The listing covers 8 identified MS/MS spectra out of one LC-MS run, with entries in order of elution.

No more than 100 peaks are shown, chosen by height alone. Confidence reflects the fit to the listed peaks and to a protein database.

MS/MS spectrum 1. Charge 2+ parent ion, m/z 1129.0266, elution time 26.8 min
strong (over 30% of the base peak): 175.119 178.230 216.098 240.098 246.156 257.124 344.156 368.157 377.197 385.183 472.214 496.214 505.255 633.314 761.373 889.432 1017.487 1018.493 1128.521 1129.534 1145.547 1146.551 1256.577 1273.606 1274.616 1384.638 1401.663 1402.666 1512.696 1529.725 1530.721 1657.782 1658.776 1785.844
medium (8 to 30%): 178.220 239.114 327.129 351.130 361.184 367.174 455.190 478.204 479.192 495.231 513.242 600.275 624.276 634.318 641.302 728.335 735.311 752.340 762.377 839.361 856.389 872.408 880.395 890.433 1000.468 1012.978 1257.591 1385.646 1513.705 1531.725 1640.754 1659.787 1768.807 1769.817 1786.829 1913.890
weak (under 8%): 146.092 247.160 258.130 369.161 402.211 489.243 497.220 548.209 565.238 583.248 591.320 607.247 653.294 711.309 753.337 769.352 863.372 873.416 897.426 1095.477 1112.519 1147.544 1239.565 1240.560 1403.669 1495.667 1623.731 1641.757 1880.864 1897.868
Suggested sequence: SQQQQQQQQQQQQQQMAR, probability 99%
PTMs: none
Mass error: -1.2 ppm
Protein's organism: Mus musculus
Precursor neutral mass: 2256.039 Da
Explained peaks: 175.119: y1 | 216.098: b2 | 246.156: y2 | 247.160: y2 isotope | 257.124: internal QQ | 258.130: internal QQ isotope | 327.129: b3-17 | 344.156: b3 | 377.197: y3 | 385.183: internal QQQ | 455.190: b4-17 | 472.214: b4 | 505.255: y4 | 513.242: internal QQQQ | 583.248: b5-17 | 600.275: b5 | 633.314: y5 | 634.318: y5 isotope | 711.309: b6-17 | 728.335: b6 | 761.373: y6 | 762.377: y6 isotope | 839.361: b7-17 | 856.389: b7 | 872.408: y7-17 | 873.416: y7-17 isotope | 889.432: y7 | 890.433: y7 isotope | 1000.468: y8-17 | 1012.978: y16-17^2+ | 1017.487: y8 | 1018.493: y8 isotope | 1095.477: b9-17 | 1145.547: y9 | 1146.551: y9 isotope | 1256.577: y10-17 | 1257.591: y10-17 isotope | 1273.606: y10 | 1274.616: y10 isotope | 1384.638: y11-17 | 1385.646: y11-17 isotope | 1401.663: y11 | 1402.666: y11 isotope | 1403.669: y11 2nd isotope | 1512.696: y12-17 | 1513.705: y12-17 isotope | 1529.725: y12 | 1530.721: y12 isotope | 1531.725: y12 2nd isotope | 1640.754: y13-17 | 1641.757: y13-17 isotope | 1657.782: y13 | 1658.776: y13 isotope | 1659.787: y13 2nd isotope | 1768.807: y14-17 | 1769.817: y14-17 isotope | 1785.844: y14 | 1880.864: b15 | 1913.890: y15

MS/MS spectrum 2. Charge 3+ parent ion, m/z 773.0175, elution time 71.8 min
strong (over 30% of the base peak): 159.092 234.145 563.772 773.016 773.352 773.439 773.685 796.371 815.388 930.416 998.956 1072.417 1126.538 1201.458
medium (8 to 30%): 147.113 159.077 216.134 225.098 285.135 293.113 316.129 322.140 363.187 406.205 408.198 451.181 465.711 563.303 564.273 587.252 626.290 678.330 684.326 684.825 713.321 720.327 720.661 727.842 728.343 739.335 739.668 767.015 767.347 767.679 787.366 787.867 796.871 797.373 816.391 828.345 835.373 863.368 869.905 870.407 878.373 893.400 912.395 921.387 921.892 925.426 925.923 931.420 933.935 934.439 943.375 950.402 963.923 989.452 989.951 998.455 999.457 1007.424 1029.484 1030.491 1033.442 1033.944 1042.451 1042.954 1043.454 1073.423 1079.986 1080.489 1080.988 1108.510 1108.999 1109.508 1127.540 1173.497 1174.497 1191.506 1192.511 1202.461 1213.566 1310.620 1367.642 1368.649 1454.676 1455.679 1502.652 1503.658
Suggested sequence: TGYEQFHSGPSPVDHDSLESK, probability 99%
PTMs: none
Mass error: +0.5 ppm
Protein's organism: Mus musculus
Precursor neutral mass: 2316.031 Da
Explained peaks: 147.113: y1 | 159.077: b2 | 216.134: y2-18 | 225.098: internal HS | 234.145: y2 | 285.135: internal FH | 293.113: internal YE | 322.140: b3 | 363.187: y3 | 408.198: y7^2+ | 451.181: b4 | 465.711: y8^2+ | 563.303: y5 | 563.772: y10^2+ | 564.273: y10^2+ isotope | 587.252: b11-18^2+ | 678.330: y6 | 684.326: y13^2+ | 684.825: y13^2+ isotope | 720.327: y19^3+ | 720.661: y19^3+ isotope | 727.842: y14^2+ | 728.343: y14^2+ isotope | 739.335: y20^3+ | 739.668: y20^3+ isotope | 767.015: parent-18^3+ | 767.347: parent-17^3+ | 767.679: parent-17^3+ isotope | 773.016: parent^3+ | 773.352: parent^3+ isotope | 773.685: parent^3+ 2nd isotope | 787.366: y15-18^2+ | 787.867: y15-18^2+ isotope | 796.371: y15^2+ | 796.871: y15^2+ isotope | 797.373: y15^2+ 2nd isotope | 815.388: y7 | 816.391: y7 isotope | 835.373: a7 | 863.368: b7 | 869.905: y16^2+ | 870.407: y16^2+ isotope | 921.387: b17^2+ | 921.892: b17^2+ isotope | 925.426: y17-17^2+ | 925.923: y17-17^2+ isotope | 930.416: y8 | 931.420: y8 isotope | 933.935: y17^2+ | 934.439: y17^2+ isotope | 950.402: b8 | 989.452: y18-18^2+ | 989.951: y18-18^2+ isotope | 998.455: y18^2+ | 998.956: y18^2+ isotope | 999.457: y18^2+ 2nd isotope | 1007.424: b9 | 1029.484: y9 | 1030.491: y9 isotope | 1033.442: b19-18^2+ | 1033.944: b19-18^2+ isotope | 1042.451: b19^2+ | 1042.954: b19^2+ isotope | 1043.454: b19^2+ 2nd isotope | 1079.986: y19^2+ | 1080.489: y19^2+ isotope | 1080.988: y19^2+ 2nd isotope | 1126.538: y10 | 1127.540: y10 isotope | 1173.497: b11-18 | 1174.497: b11-18 isotope | 1191.506: b11 | 1192.511: b11 isotope | 1213.566: y11 | 1310.620: y12 | 1367.642: y13 | 1368.649: y13 isotope | 1454.676: y14 | 1455.679: y14 isotope | 1502.652: b14 | 1503.658: b14 isotope

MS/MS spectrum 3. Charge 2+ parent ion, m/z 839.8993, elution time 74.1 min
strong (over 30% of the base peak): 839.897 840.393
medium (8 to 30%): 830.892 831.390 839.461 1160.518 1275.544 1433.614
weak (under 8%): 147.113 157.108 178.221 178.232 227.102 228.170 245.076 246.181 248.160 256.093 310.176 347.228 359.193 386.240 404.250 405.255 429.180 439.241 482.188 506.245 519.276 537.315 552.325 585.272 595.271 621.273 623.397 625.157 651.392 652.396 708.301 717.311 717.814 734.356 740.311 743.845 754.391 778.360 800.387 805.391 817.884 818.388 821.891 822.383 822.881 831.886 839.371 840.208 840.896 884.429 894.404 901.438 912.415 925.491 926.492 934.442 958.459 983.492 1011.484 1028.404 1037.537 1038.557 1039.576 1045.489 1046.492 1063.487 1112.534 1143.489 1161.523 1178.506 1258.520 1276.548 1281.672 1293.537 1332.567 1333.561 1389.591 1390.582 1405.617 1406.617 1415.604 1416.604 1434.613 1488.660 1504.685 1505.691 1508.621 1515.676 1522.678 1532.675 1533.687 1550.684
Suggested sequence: RGPQLVC[Methylthio]TGSDDGTVK, probability 99%
PTMs: methylthio (MMTS) blocking on C7
Mass error: +1.6 ppm
Protein's organism: Mus musculus
Precursor neutral mass: 1677.784 Da
Explained peaks: 147.113: y1 | 228.170: y2-18 | 246.181: y2 | 347.228: y3 | 386.240: y4-18 | 404.250: y4 | 405.255: y4 isotope | 439.241: b4 | 519.276: y5 | 552.325: b5 | 623.397: a6 | 651.392: b6 | 652.396: b6 isotope | 708.301: b14-18^2+ | 717.311: b14^2+ | 717.814: b14^2+ isotope | 778.360: y8 | 800.387: b7 | 830.892: parent-18^2+ | 831.390: parent-18^2+ isotope | 831.886: parent-18^2+ 2nd isotope | 839.897: parent^2+ | 840.393: parent^2+ isotope | 840.896: parent^2+ 2nd isotope | 901.438: b8 | 958.459: b9 | 1028.404: y10 | 1045.489: b10 | 1046.492: b10 isotope | 1143.489: b11-17 | 1160.518: b11 | 1161.523: b11 isotope | 1258.520: b12-17 | 1275.544: b12 | 1276.548: b12 isotope | 1332.567: b13 | 1333.561: b13 isotope | 1405.617: a14 | 1406.617: a14 isotope | 1415.604: b14-18 | 1416.604: b14-18 isotope | 1433.614: b14 | 1434.613: b14 isotope | 1504.685: y15-18 | 1505.691: y15-18 isotope | 1522.678: y15 | 1532.675: b15 | 1533.687: b15 isotope

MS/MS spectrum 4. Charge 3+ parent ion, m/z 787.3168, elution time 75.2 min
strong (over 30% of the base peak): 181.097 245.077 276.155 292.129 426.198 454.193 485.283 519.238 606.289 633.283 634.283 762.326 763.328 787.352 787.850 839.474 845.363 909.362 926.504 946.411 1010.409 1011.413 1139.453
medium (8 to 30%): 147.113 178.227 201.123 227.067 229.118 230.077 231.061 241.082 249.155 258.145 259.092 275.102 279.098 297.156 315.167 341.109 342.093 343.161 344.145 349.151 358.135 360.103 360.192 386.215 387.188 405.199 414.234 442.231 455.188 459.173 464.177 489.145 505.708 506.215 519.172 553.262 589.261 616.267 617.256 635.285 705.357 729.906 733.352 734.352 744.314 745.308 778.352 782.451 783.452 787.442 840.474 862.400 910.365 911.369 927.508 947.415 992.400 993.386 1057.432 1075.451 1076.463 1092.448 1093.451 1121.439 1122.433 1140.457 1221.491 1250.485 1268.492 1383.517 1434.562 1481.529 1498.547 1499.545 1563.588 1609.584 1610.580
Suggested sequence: YQGDGIVEDDEETM[Oxidation]ENNEEK, probability 99%
PTMs: oxidation on M14
Mass error: +0.2 ppm
Protein's organism: Mus musculus
Precursor neutral mass: 2358.929 Da
Explained peaks: 147.113: y1 | 201.123: internal VE-28 | 227.067: internal ED-18 | 229.118: internal VE | 230.077: internal GDG | 231.061: internal DD | 241.082: internal EE-18 | 245.077: internal ED | 258.145: y2-18 | 259.092: internal EE | 275.102: b2-17 | 276.155: y2 | 292.129: b2 | 342.093: internal EDD-18 | 343.161: internal GDGI | 344.145: internal VED | 349.151: b3 | 358.135: internal ENN | 360.103: internal EDD | 387.188: y3-18 | 405.199: y3 | 455.188: y7^2+ | 459.173: internal VEDD | 464.177: b4 | 489.145: internal EDDE | 505.708: y8^2+ | 519.238: y4 | 616.267: b6-18 | 617.256: b6-17 | 633.283: y5 | 705.357: a7 | 733.352: b7 | 734.352: b7 isotope | 744.314: y6-18 | 762.326: y6 | 763.328: y6 isotope | 845.363: b8-17 | 862.400: b8 | 909.362: y7 | 910.365: y7 isotope | 911.369: y7 2nd isotope | 946.411: y8-64 | 947.415: y8-64 isotope | 992.400: y8-18 | 993.386: y8-17 | 1010.409: y8 | 1011.413: y8 isotope | 1075.451: y9-64 | 1076.463: y9-64 isotope | 1092.448: b10 | 1093.451: b10 isotope | 1121.439: y9-18 | 1122.433: y9-18 isotope | 1139.453: y9 | 1140.457: y9 isotope | 1221.491: b11 | 1250.485: y10-18 | 1268.492: y10 | 1383.517: y11 | 1434.562: b13-17 | 1481.529: y12-17 | 1498.547: y12 | 1499.545: y12 isotope | 1563.588: y13-64 | 1609.584: y13-18 | 1610.580: y13-18 isotope

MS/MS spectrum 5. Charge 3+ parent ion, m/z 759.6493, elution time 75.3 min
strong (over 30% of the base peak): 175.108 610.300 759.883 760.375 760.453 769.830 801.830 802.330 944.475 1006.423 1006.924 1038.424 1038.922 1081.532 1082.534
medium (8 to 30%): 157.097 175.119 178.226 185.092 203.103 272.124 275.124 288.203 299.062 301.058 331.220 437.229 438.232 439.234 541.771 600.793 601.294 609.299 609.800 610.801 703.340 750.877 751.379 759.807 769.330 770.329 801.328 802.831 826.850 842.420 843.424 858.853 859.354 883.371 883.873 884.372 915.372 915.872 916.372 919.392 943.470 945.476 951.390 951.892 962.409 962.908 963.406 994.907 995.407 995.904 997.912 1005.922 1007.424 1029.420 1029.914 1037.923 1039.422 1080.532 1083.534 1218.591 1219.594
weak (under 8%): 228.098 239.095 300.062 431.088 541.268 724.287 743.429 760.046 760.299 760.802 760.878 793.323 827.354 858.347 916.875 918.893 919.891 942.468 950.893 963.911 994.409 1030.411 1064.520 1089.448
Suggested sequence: TTSSANNPNLM[Oxidation]YQDEC[Methylthio]DRR, probability 99%
PTMs: oxidation on M11 and methylthio (MMTS) blocking on C16
Mass error: +0.2 ppm
Protein's organism: Mus musculus
Precursor neutral mass: 2275.926 Da
Explained peaks: 175.108: a2 | 175.119: y1 | 185.092: b2-18 | 203.103: b2 | 272.124: b3-18 | 331.220: y2 | 724.287: y5 | 769.330: y12-64^2+ | 769.830: y12-64^2+ isotope | 770.329: y12-64^2+ 2nd isotope | 801.328: y12^2+ | 858.347: y13^2+ | 883.371: y14-64^2+ | 915.372: y14^2+ | 918.893: y15-64^2+ | 919.392: y15-64^2+ isotope | 919.891: y15-64^2+ 2nd isotope | 950.893: y15^2+ | 962.409: y16-64^2+ | 962.908: y16-64^2+ isotope | 963.406: y16-64^2+ 2nd isotope | 963.911: y16-64^2+ 3rd isotope | 994.409: y16^2+ | 1005.922: y17-64^2+ | 1029.420: y17-17^2+ | 1029.914: y17-17^2+ isotope | 1030.411: y17-17^2+ 2nd isotope | 1037.923: y17^2+

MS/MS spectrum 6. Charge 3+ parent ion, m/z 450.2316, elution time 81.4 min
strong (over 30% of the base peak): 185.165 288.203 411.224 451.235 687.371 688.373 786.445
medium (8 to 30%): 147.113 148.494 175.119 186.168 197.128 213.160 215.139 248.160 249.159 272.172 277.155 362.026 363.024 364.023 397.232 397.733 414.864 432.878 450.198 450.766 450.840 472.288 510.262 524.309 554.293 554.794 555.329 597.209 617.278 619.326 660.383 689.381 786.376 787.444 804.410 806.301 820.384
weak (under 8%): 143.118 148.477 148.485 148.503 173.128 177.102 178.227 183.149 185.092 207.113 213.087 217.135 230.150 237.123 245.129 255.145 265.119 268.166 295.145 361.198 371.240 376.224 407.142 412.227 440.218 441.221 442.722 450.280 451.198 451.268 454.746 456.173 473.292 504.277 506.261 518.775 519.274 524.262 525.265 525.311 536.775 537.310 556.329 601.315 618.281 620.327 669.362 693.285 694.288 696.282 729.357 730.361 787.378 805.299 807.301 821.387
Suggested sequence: KC[Methylthio]EPIIM[Oxidation]TVPR, probability 90%
PTMs: methylthio (MMTS) blocking on C2 and oxidation on M7
Mass error: +1.2 ppm
Precursor neutral mass: 1347.673 Da
Explained peaks: 175.119: y1 | 255.145: y2-17 | 272.172: y2 | 371.240: y3 | 407.142: b3 | 472.288: y4 | 473.292: y4 isotope | 555.329: y5-64 | 556.329: y5-64 isotope | 601.315: y5-18 | 617.278: b5 | 618.281: b5 isotope | 619.326: y5 | 620.327: y5 isotope | 730.361: b6

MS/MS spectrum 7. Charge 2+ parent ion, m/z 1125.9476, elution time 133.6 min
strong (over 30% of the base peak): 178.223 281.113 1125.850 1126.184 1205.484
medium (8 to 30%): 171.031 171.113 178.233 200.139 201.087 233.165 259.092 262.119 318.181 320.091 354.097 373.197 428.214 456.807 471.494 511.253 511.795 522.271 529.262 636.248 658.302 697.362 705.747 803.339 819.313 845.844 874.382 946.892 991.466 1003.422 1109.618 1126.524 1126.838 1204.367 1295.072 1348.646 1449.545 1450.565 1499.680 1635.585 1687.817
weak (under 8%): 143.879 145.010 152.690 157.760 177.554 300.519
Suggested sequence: AEAKEESEESDEDM[Oxidation]GFGLFD, probability 90%
PTMs: oxidation on M14
Mass error: +0.5 ppm
Protein's organism: Mus musculus
Precursor neutral mass: 2249.881 Da
Explained peaks: 201.087: b2 | 262.119: internal GFG | 281.113: y2 | 318.181: internal FGL | 320.091: internal DM[Oxidation]G | 511.253: b5-18 | 529.262: b5 | 658.302: b6 | 874.382: b8 | 1003.422: b9 | 1205.484: b11 | 1449.545: b13 | 1635.585: b15-18

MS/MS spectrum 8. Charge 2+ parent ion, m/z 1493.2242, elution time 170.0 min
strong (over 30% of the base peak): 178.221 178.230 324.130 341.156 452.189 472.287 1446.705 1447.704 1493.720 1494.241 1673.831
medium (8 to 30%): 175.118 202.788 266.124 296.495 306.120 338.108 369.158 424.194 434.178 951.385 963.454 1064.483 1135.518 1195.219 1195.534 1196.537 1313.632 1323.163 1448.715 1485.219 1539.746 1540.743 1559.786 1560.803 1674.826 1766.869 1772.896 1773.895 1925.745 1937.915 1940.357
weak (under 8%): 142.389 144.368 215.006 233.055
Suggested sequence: ADHQPLTEASYVNLPTIALC[Methylthio]NTDSPLR, probability 90%
PTMs: methylthio (MMTS) blocking on C20
Mass error: -1.1 ppm
Protein's organism: Mus musculus
Precursor neutral mass: 2984.434 Da
Explained peaks: 175.118: y1 | 266.124: internal HQ | 306.120: b3-18 | 324.130: b3 | 424.194: a4 | 434.178: b4-18 | 452.189: b4 | 472.287: y4 | 963.454: b9 | 1064.483: y9 | 1135.518: y10 | 1195.534: b11-18 | 1196.537: b11-18 isotope | 1323.163: y24-17^2+ | 1446.705: y13 | 1447.704: y13 isotope | 1448.715: y13 2nd isotope | 1539.746: b14 | 1540.743: b14 isotope | 1559.786: y14 | 1673.831: y15 | 1674.826: y15 isotope | 1772.896: y16 | 1773.895: y16 isotope

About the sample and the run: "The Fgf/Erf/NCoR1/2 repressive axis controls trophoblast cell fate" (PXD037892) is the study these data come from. The sample derives from Mus musculus. The sample: strain: TSGFP trophoblast stem cell line; material: trophoblast stem cells; genotype: Tbl1x-3xFlag overexpression; treatment: PD0325901; dose: 3 µM; extract: anti-FLAG co-immunoprecipitation of nuclear extract, on-bead digest; method: Orbitrap Fusion Lumos. Digestion: trypsin. Fragmentation was carried out by HCD.